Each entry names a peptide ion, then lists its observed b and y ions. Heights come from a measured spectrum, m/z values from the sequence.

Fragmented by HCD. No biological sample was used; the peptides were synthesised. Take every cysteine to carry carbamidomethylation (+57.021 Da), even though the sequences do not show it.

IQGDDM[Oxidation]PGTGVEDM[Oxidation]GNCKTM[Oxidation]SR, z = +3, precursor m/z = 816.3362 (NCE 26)
242.150; 29.1 "b2"
299.171; 4.7 "b3"
414.198; 2.2 "b4"
510.234; 2.2 "y4"
529.225; 3.9 "b5"
558.733; 6.4 "y9^2+"
616.247; 4.3 "y10^2+"
676.261; 8.1 "b6"
680.768; 3.8 "y11^2+"
730.302; 1.9 "y12^2+"
758.813; 12.2 "y13^2+"
773.313; 1.9 "b7"
809.337; 4.5 "y14^2+"
837.848; 5.3 "y15^2+"
886.374; 100.0 "y16^2+"
959.892; 18.1 "y17^2+"
1017.405; 13.0 "y18^2+"
1074.919; 6.2 "y19^2+"
1093.429; 2.4 "b20^2+"
1103.429; 95.7 "y20^2+"
1116.459; 4.5 "y9"
1167.459; 2.7 "y21^2+"
1216.515; 2.4 "b12"
1231.486; 2.3 "y10"
1360.529; 2.5 "y11"
1516.619; 2.3 "y13"

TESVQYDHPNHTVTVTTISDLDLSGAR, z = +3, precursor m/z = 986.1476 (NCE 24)
175.119; 13.7 "y1"
231.098; 11.5 "b2"
303.178; 7.3 "y3"
417.198; 8.0 "b4"
503.294; 20.3 "y5"
545.257; 7.3 "b5"
618.321; 13.2 "y6"
654.784; 8.3 "b11^2+"
705.308; 15.0 "b12^2+"
708.320; 8.3 "b6"
731.405; 15.9 "y7"
754.842; 28.3 "b13^2+"
774.417; 7.6 "y15^2+"
805.366; 29.4 "b14^2+"
846.432; 33.5 "y8"
854.900; 56.5 "b15^2+"
905.424; 47.4 "b16^2+"
933.464; 100.0 "y9"
955.948; 11.6 "b17^2+"
999.019; 19.4 "y19^2+"
1012.490; 21.9 "b18^2+"
1046.548; 36.3 "y10"
1056.006; 17.3 "b19^2+"
1113.519; 22.4 "b20^2+"
1125.062; 9.9 "y21^2+"
1147.595; 42.6 "y11"
1206.593; 12.5 "y22^2+"
1227.575; 18.4 "b22^2+"
1248.643; 53.7 "y12"
1347.711; 14.8 "y13"
1448.759; 24.6 "y14"
1547.828; 9.9 "y15"

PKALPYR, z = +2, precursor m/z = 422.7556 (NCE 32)
175.119; 14.8 "y1"
226.155; 16.8 "b2"
297.192; 8.2 "b3"
374.229; 12.8 "y6^2+"
410.276; 1.4 "b4"
435.235; 24.2 "y3"
548.319; 18.9 "y4"
619.356; 100.0 "y5"
747.451; 32.3 "y6"

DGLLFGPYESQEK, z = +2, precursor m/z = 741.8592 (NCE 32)
147.113; 1.6 "y1"
173.056; 5.3 "b2"
276.155; 3.1 "y2"
286.140; 100.0 "b3"
399.224; 15.1 "b4"
404.214; 3.8 "y3"
440.706; 9.4 "y7^2+"
469.217; 4.0 "y8^2+"
491.246; 23.0 "y4"
542.751; 2.2 "y9^2+"
546.292; 1.0 "b5"
620.289; 10.3 "y5"
783.352; 4.9 "y6"
880.405; 34.2 "y7"
937.426; 88.8 "y8"
1084.495; 64.0 "y9"
1197.579; 13.0 "y10"

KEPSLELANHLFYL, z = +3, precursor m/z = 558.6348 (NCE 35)
132.102; 86.9 "y1"
258.145; 14.3 "b2"
295.165; 50.5 "y2"
342.682; 1.4 "b6^2+"
355.198; 1.3 "b3"
399.224; 4.2 "b7^2+"
434.742; 1.7 "b8^2+"
442.230; 14.0 "b4"
442.234; 14.0 "y3"
495.774; 0.8 "y8^2+"
555.314; 16.6 "b5"
555.318; 16.6 "y4"
560.293; 100.0 "b10^2+"
560.295; 100.0 "y9^2+"
616.835; 52.1 "b11^2+"
616.837; 52.1 "y10^2+"
660.353; 1.0 "y11^2+"
684.356; 18.7 "b6"
690.370; 30.2 "b12^2+"
692.377; 7.1 "y5"
771.901; 2.0 "b13^2+"
797.440; 4.4 "b7"
868.477; 3.8 "b8"
877.457; 3.1 "y7"
982.520; 23.6 "b9"
990.541; 1.2 "y8"
1119.579; 7.2 "b10"
1119.583; 7.2 "y9"

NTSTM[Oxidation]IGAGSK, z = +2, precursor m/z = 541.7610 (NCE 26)
147.113; 2.9 "y1"
216.098; 58.4 "b2"
234.145; 2.7 "y2"
291.166; 7.6 "y3"
303.130; 2.2 "b3"
340.176; 1.0 "y7^2+"
362.203; 4.9 "y4"
390.700; 5.9 "y8^2+"
404.178; 0.8 "b4"
419.225; 23.5 "y5"
434.216; 5.5 "y9^2+"
484.740; 12.8 "y10^2+"
532.309; 13.2 "y6"
551.213; 1.9 "b5"
664.297; 2.7 "b6"
679.344; 16.3 "y7"
721.319; 0.8 "b7"
780.392; 32.5 "y8"
792.356; 1.0 "b8"
867.424; 100.0 "y9"
936.409; 1.1 "b10"
968.472; 2.9 "y10"

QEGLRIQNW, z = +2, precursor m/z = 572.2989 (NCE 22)
205.097; 64.5 "y1"
258.108; 39.5 "b2"
315.130; 5.2 "b3"
319.140; 100.0 "y2"
349.203; 2.1 "b6^2+"
413.233; 3.5 "b7^2+"
428.214; 5.7 "b4"
443.748; 3.9 "y7^2+"
447.199; 15.3 "y3"
470.254; 38.5 "b8^2+"
508.270; 2.5 "y8^2+"
560.283; 8.8 "y4"
584.315; 8.5 "b5"
697.399; 10.8 "b6"
716.384; 17.0 "y5"
825.458; 29.9 "b7"
829.468; 3.6 "y6"
886.489; 48.7 "y7"
939.501; 13.7 "b8"
1015.532; 6.6 "y8"

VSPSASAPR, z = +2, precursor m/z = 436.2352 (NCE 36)
175.119; 4.1 "y1"
187.108; 7.8 "b2"
272.172; 5.8 "y2"
343.185; 18.5 "y7^2+"
386.701; 0.4 "y8^2+"
430.241; 23.1 "y4"
501.278; 42.6 "y5"
588.310; 100.0 "y6"
685.363; 37.1 "y7"
772.395; 5.1 "y8"

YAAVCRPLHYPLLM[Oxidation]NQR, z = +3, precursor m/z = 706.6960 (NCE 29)
175.119; 9.8 "y1"
235.108; 42.5 "b2"
306.145; 24.5 "b3"
339.174; 4.3 "y5^2+"
444.242; 54.3 "y7^2+"
525.774; 18.5 "y8^2+"
534.774; 95.2 "b9^2+"
564.256; 8.8 "y4"
616.306; 53.1 "b10^2+"
677.340; 20.5 "y5"
721.345; 9.4 "b6"
777.916; 6.4 "b13^2+"
790.424; 14.5 "y6"
857.437; 25.2 "y13^2+"
887.477; 100.0 "y7"
906.972; 16.3 "y14^2+"
931.482; 26.4 "b8"
942.490; 48.4 "y15^2+"
978.009; 20.0 "y16^2+"
1050.540; 15.7 "y8"
1068.541; 30.1 "b9"
1231.604; 15.4 "b10"

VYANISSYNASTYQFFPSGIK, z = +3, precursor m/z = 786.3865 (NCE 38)
147.113; 56.7 "y1"
260.197; 15.6 "y2"
263.139; 69.7 "b2"
317.218; 7.7 "y3"
334.176; 13.9 "b3"
404.250; 22.5 "y4"
448.219; 16.7 "b4"
501.303; 100.0 "y5"
561.303; 12.7 "b5"
648.372; 41.7 "y6"
795.440; 18.0 "y7"
923.499; 6.8 "y8"
1086.562; 5.6 "y9"

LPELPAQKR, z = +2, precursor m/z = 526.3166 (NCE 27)
175.119; 3.5 "y1"
211.144; 8.1 "b2"
300.185; 2.5 "y5^2+"
303.214; 0.6 "y2"
340.187; 23.8 "b3"
356.727; 3.6 "y6^2+"
421.248; 4.3 "y7^2+"
431.272; 0.5 "y3"
453.271; 10.4 "b4"
469.775; 100.0 "y8^2+"
502.310; 1.6 "y4"
550.324; 0.3 "b5"
599.362; 49.6 "y5"
712.446; 10.9 "y6"
749.419; 0.3 "b7"
841.489; 13.6 "y7"
877.514; 1.0 "b8"
938.542; 3.9 "y8"

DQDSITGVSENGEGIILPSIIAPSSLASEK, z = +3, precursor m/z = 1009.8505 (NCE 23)
446.152; 6.4 "b4"
559.236; 7.8 "b5"
650.361; 51.1 "y13^2+"
660.284; 7.3 "b6"
706.903; 19.4 "y14^2+"
816.373; 24.2 "b8"
818.425; 37.1 "y8"
889.463; 32.6 "y9"
1002.547; 44.3 "y10"
1106.589; 6.5 "y22^2+"
1115.631; 5.5 "y11"
1299.715; 100.0 "y13"
1389.576; 8.5 "b14"
1412.800; 11.2 "y14"
1502.661; 16.4 "b15"
1525.884; 5.3 "y15"
1615.745; 12.1 "b16"
1728.829; 15.6 "b17"

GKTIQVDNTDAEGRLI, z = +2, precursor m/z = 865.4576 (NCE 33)
186.124; 72.5 "b2"
287.171; 44.2 "b3"
400.255; 25.0 "b4"
401.287; 4.3 "y3"
458.309; 42.2 "y4"
528.314; 13.8 "b5"
587.351; 12.4 "y5"
627.382; 12.8 "b6"
658.388; 73.0 "y6"
742.409; 9.8 "b7"
743.368; 9.0 "b14^2+"
773.415; 23.8 "y7"
799.910; 4.8 "b15^2+"
836.947; 4.0 "y15^2+"
856.452; 15.7 "b8"
874.463; 19.4 "y8"
988.506; 68.8 "y9"
1072.527; 5.8 "b10"
1103.533; 100.0 "y10"
1202.601; 97.6 "y11"
1272.607; 3.5 "b12"
1330.660; 94.0 "y12"
1443.744; 34.9 "y13"
1544.792; 21.4 "y14"

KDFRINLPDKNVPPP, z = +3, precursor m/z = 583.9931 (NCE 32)
116.071; 40.6 "y1"
213.123; 100.0 "y2"
310.176; 94.2 "y3"
387.716; 6.6 "b6^2+"
444.259; 13.1 "b7^2+"
550.298; 10.0 "b9^2+"
614.346; 19.9 "b10^2+"
671.367; 24.2 "b11^2+"
720.902; 33.2 "b12^2+"
769.428; 22.9 "b13^2+"
887.510; 17.1 "b7"